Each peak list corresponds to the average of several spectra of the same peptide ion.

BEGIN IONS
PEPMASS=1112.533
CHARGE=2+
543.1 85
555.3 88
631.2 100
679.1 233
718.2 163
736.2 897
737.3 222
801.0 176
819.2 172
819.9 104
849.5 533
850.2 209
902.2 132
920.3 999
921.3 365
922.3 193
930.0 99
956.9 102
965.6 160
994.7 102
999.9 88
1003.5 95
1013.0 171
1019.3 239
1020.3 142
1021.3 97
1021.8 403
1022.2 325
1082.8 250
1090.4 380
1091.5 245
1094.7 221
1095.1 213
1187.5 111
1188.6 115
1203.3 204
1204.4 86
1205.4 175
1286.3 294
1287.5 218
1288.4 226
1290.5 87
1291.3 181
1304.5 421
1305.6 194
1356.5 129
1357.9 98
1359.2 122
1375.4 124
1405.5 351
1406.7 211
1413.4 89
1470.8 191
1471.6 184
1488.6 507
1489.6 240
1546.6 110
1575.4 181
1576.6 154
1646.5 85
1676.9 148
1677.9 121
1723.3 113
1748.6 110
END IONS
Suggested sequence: EFAEATGIDSLAVAIGTAHGMY (0.99)
PTMs: none | Chemical formula: C98H150N24O33S | Bond coverage: 11 of 21 | Protein match: D-tagatose-1,6-bisphosphate aldolase subunit GatY (gatY, P0C8J6) | Residues: 162-183 | Taxon: Escherichia coli
Peaks accounted for: 920.3 [y9] | 736.2 [y7] | 849.5 [y8] | 1488.6 [b15] | 1304.5 [b13] | 1021.8 [b21^2] | 1090.4 [y11] | 921.3 [y9 iso1] | 1405.5 [y14] | 1091.5 [y11 iso1] | 1489.6 [b15 iso1] | 1019.3 [y10] | 679.1 [y6] | 737.3 [y7 iso1] | 1406.7 [y14 iso1] | 1203.3 [y12] | 1305.6 [b13 iso1] | 1205.4 [b12] | 819.2 [b8] | 718.2 [y7-18] | 1676.9 [y17] | 1020.3 [y10 iso1] | 902.2 [y9-18] | 1375.4 [b14] | 1677.9 [y17 iso1] | 1187.5 [b12-18] | 631.2 [b6-18] | 1290.5 [y13] | 1204.4 [y12 iso1]

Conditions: The sample was taken from Escherichia coli. Fragmentation by CID. Low-resolution MS/MS; allow 0.5 m/z on fragment masses.